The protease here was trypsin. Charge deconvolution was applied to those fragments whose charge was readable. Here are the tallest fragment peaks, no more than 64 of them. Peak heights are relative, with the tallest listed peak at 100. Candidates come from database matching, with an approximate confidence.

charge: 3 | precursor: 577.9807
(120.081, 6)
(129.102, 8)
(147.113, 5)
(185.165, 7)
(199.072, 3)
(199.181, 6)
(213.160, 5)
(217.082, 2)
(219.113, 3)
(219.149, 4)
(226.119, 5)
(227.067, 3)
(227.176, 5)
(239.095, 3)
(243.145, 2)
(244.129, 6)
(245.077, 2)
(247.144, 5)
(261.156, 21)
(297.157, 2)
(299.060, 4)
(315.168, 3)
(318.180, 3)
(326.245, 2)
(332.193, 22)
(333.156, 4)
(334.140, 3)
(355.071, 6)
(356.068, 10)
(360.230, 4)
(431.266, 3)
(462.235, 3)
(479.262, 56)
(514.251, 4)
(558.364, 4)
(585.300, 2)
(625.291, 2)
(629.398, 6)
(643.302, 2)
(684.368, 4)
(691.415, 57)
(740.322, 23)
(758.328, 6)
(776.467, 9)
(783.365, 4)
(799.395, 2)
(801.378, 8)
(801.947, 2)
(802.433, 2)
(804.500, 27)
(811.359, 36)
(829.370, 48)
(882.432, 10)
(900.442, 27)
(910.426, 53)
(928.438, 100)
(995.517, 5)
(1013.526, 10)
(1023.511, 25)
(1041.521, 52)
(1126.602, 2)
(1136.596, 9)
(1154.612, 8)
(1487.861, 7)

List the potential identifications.
EDELRDAVILVFANK, probability 99%

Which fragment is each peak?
[(147.113, "y1"), (261.156, "y2"), (332.193, "y3"), (479.262, "y4"), (691.415, "y6"), (804.500, "y7"), (1487.861, "y13"), (801.947, "y14²⁺"), (245.077, "b2"), (643.302, "b5"), (758.328, "b6"), (829.370, "b7"), (928.438, "b8"), (1041.521, "b9"), (1154.612, "b10"), (129.102, "y1-H2O"), (243.145, "y2-H2O"), (244.129, "y2-NH3"), (315.168, "y3-NH3"), (462.235, "y4-NH3"), (227.067, "b2-H2O"), (625.291, "b5-H2O"), (740.322, "b6-H2O"), (811.359, "b7-H2O"), (910.426, "b8-H2O"), (1023.511, "b9-H2O"), (1136.596, "b10-H2O"), (217.082, "a2"), (801.378, "a7"), (900.442, "a8"), (1013.526, "a9"), (185.165, "VI-CO internal"), (199.181, "IL-CO internal"), (213.160, "VI internal"), (219.113, "FA internal"), (219.149, "VF-CO internal"), (227.176, "IL internal"), (247.144, "VF internal"), (318.180, "VFA internal"), (326.245, "VIL internal"), (333.156, "FAN internal"), (360.230, "LVF internal"), (431.266, "LVFA internal"), (120.081, "Imm-F")]